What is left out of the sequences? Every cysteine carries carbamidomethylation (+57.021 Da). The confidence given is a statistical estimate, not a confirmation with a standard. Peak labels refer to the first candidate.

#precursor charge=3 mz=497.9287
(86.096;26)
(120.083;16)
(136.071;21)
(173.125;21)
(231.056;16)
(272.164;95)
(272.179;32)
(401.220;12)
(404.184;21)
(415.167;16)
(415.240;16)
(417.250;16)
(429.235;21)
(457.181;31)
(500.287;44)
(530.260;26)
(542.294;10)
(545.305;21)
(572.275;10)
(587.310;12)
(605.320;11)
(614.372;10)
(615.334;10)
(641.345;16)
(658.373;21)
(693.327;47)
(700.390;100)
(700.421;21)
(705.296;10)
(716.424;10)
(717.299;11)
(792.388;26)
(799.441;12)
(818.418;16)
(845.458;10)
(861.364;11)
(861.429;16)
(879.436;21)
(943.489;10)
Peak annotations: 700.390 y6; 693.327 b6; 500.287 y4; 86.096 imm(L/I); 530.260 b5; 792.388 b7; 879.436 b8; 429.235 internal-SILD; 120.083 imm(F); 861.429 b8-H2O
Top hit: LGDFPYVSILDPR - 80%

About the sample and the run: The sample was sourced from Homo sapiens. Deep single-shot proteome profiling of a human induced pluripotent stem cell line using a two-meter monolithic silica C18 capillary column without prefractionation. There are no experimental groups; runs appear to be repeated analyses of three samples. Conditions of this sample: strain: 585A1 induced pluripotent stem cell line; material: cells. Cleavage enzyme: trypsin. Tandem mass spectra were obtained on TripleTOF 5600.